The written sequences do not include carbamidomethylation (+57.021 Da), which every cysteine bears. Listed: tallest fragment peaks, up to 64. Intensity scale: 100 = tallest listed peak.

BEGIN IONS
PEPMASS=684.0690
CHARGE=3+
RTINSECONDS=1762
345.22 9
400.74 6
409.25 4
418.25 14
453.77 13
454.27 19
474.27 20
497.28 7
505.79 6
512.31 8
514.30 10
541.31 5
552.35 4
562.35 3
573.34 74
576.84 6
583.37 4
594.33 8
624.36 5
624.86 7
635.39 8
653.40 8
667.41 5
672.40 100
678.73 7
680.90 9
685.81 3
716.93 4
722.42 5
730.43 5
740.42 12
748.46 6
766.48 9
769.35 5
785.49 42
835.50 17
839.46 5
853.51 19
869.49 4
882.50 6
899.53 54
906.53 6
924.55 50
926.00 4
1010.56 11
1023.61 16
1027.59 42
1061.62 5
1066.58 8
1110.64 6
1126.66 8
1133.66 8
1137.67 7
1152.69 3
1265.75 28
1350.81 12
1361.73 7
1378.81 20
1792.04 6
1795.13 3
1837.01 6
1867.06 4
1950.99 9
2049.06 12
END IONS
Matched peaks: 672.40 y6 | 573.34 y5 | 899.53 y8 | 924.55 b10 | 1027.59 y9 | 785.49 y7 | 1378.81 b14 | 474.27 y4 | 454.27 b10-17(2+) | 853.51 b9 | 835.50 b9-18 | 1023.61 b11 | 418.25 b9-18(2+) | 453.77 b10-18(2+) | 1350.81 a14 | 1010.56 y9-17 | 514.30 y9(2+) | 345.22 y3 | 766.48 b8 | 680.90 b14-18(2+) | 1133.66 b12-18 | 635.39 b7-18 | 1126.66 y10 | 512.31 b11(2+) | 653.40 b7 | 624.86 b13-17(2+) | 748.46 b8-18 | 906.53 b10-18 | 882.50 y8-17 | 505.79 y9-17(2+) | 624.36 b13-18(2+) | 730.43 b15-18(2+) | 552.35 b6 | 869.49 y17(2+)
Ranked matches:
1. ALKPAATLSAVQNLVVEGLR 99%
Formula: C91H160N26O27
Calculated mass: 2049.1946 Da
Error: -4.6 ppm
Matched intensity: 77%
Backbone bonds with an ion: 13 of 19
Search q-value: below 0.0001
Organism: Mus musculus
Order not fixed by the main ion series: A1-K3, P4-A6, G18-R20

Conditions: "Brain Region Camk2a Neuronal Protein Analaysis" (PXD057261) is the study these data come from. Organism of origin: Mus musculus. Experimental condition: extract: BONCAT-labelled protein enrichment (DBCO beads). Protease used: trypsin. Which instrument? timsTOF Pro.